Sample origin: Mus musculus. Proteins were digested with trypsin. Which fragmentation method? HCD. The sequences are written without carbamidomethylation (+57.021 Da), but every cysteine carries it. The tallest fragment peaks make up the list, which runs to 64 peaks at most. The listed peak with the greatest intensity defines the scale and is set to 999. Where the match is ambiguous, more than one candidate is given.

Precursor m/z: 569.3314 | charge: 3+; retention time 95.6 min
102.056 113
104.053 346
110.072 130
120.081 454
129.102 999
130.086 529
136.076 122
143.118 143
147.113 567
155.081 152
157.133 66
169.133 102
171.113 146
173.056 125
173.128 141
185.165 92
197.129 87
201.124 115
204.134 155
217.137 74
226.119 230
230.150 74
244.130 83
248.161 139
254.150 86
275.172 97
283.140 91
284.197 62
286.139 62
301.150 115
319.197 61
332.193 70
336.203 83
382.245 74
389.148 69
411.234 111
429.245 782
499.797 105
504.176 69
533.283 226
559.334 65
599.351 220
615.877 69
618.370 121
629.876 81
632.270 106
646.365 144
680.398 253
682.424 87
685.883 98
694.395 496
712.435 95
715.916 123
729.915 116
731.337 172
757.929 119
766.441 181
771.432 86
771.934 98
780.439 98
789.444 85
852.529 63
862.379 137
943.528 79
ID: RVYNIPVRFIEATK
P(correct): 99%
Modified residues: none
Molecular formula: C79H128N22O20
Mass error: +2.8 ppm
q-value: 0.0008
Source protein: B-cell linker protein (Blnk, Q9QUN3)
Observed mass: 1704.972 Da
Assignments: E immonium at 102.056, b2-NH3^2+ at 120.081, y1-H2O at 129.102, y1-NH3 at 130.086, Y immonium at 136.076, y1 at 147.113, y2-H2O at 230.150, y2 at 248.161, y3 at 319.197, b8^2+ at 499.797, b4 at 533.283, a5 at 618.370, b10^2+ at 629.876, b5 at 646.365, b11-NH3^2+ at 685.883, b11^2+ at 694.395, b12^2+ at 729.915, y13-H2O^2+ at 766.441, b13-H2O^2+ at 771.432, b13-H2O^2+ 13C at 771.934, b13^2+ at 780.439
Likely interfering peptide: KDCEVVMMIGLPGAGK, charge 3, m/z 568.95; its peaks: y2 at 204.134, b2 at 244.130, y3 at 275.172, y4 at 332.193, y5 at 429.245, y7 at 599.351, b5 at 632.270, y8 at 712.435, b6 at 731.337, b7 at 862.379